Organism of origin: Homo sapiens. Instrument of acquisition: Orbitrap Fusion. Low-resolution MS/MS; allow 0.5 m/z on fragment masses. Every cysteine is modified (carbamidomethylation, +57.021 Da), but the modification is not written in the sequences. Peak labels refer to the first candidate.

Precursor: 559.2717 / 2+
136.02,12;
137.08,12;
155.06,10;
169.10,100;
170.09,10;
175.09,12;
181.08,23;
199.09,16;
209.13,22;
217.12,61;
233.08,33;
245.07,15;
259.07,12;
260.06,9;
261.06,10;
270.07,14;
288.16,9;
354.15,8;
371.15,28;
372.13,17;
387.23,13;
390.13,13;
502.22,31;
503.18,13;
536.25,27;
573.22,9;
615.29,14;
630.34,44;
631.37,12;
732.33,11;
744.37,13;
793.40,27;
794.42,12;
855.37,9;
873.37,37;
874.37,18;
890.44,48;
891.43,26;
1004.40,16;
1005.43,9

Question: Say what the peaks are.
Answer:
155.06	y1 +K[+8.0142]
371.15	y3 +SE
502.22	y4 +M
615.29	y5 +I
744.37	y6 +E
873.37	y7 +E
1004.40	y8 +M
245.07	b2 +LM
354.15	y3-NH3
855.37	y7-H2O
217.12	a2
874.37	y7 isotope
1005.43	y8 isotope

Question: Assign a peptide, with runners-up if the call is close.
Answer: LMEEIMSEK[+8.0142] (prob. 99%)